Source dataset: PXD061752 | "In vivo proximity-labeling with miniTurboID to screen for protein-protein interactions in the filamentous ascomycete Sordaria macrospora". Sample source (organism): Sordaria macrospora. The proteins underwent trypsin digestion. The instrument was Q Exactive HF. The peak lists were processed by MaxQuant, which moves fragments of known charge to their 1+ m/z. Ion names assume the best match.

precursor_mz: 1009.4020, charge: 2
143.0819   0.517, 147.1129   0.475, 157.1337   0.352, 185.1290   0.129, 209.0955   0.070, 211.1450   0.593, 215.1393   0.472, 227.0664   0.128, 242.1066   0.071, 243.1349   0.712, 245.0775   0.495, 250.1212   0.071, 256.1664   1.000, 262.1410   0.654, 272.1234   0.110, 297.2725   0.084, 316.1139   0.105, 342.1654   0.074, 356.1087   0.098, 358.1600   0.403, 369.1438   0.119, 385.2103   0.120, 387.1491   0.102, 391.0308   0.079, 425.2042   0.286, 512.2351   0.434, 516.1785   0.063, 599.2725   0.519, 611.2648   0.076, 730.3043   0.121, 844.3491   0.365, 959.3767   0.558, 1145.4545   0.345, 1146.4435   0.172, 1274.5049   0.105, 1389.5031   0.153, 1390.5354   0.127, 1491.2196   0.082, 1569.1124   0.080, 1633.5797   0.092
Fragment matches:
y1 +K: 147.1129
y2 +D: 262.1410
y3 +Y: 425.2042
y4 +S: 512.2351
y5 +S: 599.2725
y6 +M: 730.3043
y7 +N: 844.3491
y8 +D: 959.3767
y9 +W: 1145.4545
y10 +E: 1274.5049
y13 +DED: 1633.5797
b2 +AA: 143.0819
b3 +L: 256.1664
b4 +E: 385.2103
b6-H2O: 611.2648
int AL-CO: 157.1337
int AL: 185.1290
int LE-CO: 215.1393
int ED-H2O: 227.0664
int LE: 243.1349
int ED: 245.0775
int LED: 358.1600
Best match: AALEDEDEWDNMSSYDK
Certainty: confident, 99%
Share of listed intensity explained: 79%; Cleavages seen: 13 of 16; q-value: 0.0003; Residues the ladder does not order: D5-D7